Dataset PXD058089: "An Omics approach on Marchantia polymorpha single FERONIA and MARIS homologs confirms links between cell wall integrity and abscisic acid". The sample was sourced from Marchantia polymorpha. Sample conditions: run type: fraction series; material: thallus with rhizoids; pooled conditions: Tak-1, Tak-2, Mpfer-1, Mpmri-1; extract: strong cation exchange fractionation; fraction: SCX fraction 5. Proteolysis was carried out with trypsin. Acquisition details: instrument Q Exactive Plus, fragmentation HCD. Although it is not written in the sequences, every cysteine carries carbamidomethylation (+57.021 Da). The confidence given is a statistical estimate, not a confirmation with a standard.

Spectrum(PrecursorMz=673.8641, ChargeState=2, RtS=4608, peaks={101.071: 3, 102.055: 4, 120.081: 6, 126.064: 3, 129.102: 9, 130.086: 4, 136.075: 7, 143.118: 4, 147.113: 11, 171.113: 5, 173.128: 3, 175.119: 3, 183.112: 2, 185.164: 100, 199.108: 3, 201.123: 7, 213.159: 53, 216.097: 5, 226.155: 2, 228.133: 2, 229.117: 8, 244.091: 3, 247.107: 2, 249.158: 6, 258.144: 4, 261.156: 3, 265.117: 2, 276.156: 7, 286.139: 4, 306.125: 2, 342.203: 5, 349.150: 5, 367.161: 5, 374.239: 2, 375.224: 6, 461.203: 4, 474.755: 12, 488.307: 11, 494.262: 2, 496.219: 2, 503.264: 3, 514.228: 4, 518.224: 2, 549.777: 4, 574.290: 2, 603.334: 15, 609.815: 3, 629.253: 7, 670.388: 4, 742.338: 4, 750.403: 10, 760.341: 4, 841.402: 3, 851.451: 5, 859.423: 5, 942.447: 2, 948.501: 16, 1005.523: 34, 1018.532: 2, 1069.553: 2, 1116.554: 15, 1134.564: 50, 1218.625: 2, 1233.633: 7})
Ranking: {"IVEGPTFDLVEK": "99%"}
Formula: C62H99N13O20; Explained intensity: 80%; Bond coverage: 11 of 11; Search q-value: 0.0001; Protein match: 7,8-dihydroneopterin aldolase (AXG93_4831s1200, A0A176W8E7); Position in protein: 137-148
Assigned peaks:
mz,ion
102.055,immonium E
120.081,immonium F
129.102,y1-18
130.086,y1-17
147.113,y1
171.113,internal PT-28
185.164,a2
199.108,internal PT
201.123,internal VE-28
213.159,b2
229.117,internal VE
258.144,y2-18
276.156,y2
286.139,internal VEG
342.203,b3
375.224,y3
461.203,internal PTFD
474.755,y8^2
488.307,y4
494.262,y9-18^2
503.264,y9^2
574.290,internal PTFDL
603.334,y5
750.403,y6
841.402,b8-18
851.451,y7
859.423,b8
948.501,y8
1005.523,y9
1116.554,y10-18
1134.564,y10
1233.633,y11